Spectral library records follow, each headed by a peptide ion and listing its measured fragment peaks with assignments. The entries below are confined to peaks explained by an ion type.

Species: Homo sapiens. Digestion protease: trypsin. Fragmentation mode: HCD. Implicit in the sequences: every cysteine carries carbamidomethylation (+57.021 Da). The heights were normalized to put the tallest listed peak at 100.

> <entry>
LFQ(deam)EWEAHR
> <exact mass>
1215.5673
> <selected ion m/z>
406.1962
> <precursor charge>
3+
233.165[100] (a2+)
120.081[89] (immonium F)
383.215[76] (y3+)
698.337[57] (y5+)
512.258[55] (y4+)
249.123[37] (internal FQ(deam)-CO)
175.119[35] (y1+)
312.178[35] (y2+)
159.092[35] (immonium W)
827.379[34] (y6+)
469.710[33] (y7-H2O++)
277.118[32] (internal FQ(deam))
552.249[22] (y8++)
261.160[21] (b2+)
241.082[13] (internal Q(deam)E-H2O)
259.092[12] (internal Q(deam)E)
316.129[12] (internal EW)
478.715[12] (y7++)
231.097[9] (internal Q(deam)E-CO)
494.247[8] (y4-H2O+)
349.672[8] (y5++)
341.159[7] (y5-NH3++)
809.370[6] (y6-H2O+)
298.119[5] (internal EW-H2O)
110.072[4] (immonium H)
414.193[4] (y6++)
956.420[4] (y7+)
$$$$
ID confidence: 99%

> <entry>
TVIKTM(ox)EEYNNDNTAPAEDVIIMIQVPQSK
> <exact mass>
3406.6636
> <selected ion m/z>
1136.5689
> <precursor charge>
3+
459.255[100] (y4+)
1667.900[62] (y15+)
1043.589[48] (y9+)
930.506[45] (y8+)
1740.768[37] (b15+)
1156.674[36] (y10+)
799.465[30] (y7+)
413.166[29] (internal PAED)
558.324[24] (y5+)
686.382[22] (y6+)
512.234[21] (internal PAEDV)
625.318[17] (internal PAEDVI)
1723.752[15] (b15-NH3+)
834.454[13] (y15++)
298.139[11] (internal PAE)
1370.770[11] (y12+)
835.370[9] (b14++)
826.366[8] (b14-H2O++)
948.469[7] (b8+)
1722.759[7] (b15-H2O+)
1499.812[7] (y13+)
1454.642[7] (b12+)
1255.742[7] (y11+)
669.356[7] (y6-NH3+)
1738.942[6] (y16+)
1225.575[6] (b10+)
861.884[6] (b15-H2O++)
1117.995[6] (b20-NH3++)
234.145[5] (y2+)
802.404[5] (b7-NH3+)
819.427[5] (b7+)
1676.772[5] (b15-CH4SO+)
$$$$
ID confidence: 99%

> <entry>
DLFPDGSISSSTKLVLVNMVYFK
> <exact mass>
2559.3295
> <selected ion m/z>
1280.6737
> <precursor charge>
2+
1093.082[100] (y20++)
457.244[61] (y3+)
120.081[43] (immonium F)
801.396[40] (y6+)
987.544[39] (y18++ iso1)
1013.549[38] (y8+)
294.181[36] (y2+)
229.118[36] (b2+)
201.123[35] (a2+)
987.041[27] (y18++)
1715.941[24] (y15+)
900.463[21] (y7+)
270.108[21] (internal PDG)
1166.617[21] (y21++)
556.314[19] (y4+)
1112.619[19] (y9+)
147.113[18] (y1+)
1225.697[17] (y10+)
357.140[17] (internal PDGS)
1272.165[17] (precursor-NH3++)
345.158[17] (internal VNM)
376.186[15] (b3+)
1084.569[14] (y20-NH3++)
129.102[13] (y1-H2O+)
687.356[12] (y5+)
1084.083[12] (y20-H2O++)
1547.797[12] (b15+)
2185.149[11] (y20+)
1541.884[10] (y13+)
732.319[10] (b7+)
$$$$
ID confidence: 99%